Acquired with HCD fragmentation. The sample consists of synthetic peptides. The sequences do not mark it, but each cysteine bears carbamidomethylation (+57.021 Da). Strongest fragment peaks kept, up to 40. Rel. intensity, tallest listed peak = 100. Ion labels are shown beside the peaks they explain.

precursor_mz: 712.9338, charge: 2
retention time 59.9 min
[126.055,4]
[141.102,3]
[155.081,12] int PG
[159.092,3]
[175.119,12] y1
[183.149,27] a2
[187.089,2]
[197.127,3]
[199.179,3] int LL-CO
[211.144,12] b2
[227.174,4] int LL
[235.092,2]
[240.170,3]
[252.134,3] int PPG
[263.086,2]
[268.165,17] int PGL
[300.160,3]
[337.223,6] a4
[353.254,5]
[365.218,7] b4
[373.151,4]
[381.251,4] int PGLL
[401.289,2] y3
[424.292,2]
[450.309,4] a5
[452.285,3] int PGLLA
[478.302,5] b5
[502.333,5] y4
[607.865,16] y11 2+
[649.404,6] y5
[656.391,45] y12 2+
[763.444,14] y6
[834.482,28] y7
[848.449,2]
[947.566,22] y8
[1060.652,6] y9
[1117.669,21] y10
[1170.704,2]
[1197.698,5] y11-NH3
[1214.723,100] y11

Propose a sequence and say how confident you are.
LPPGLLANFTLLR (confidence 99%)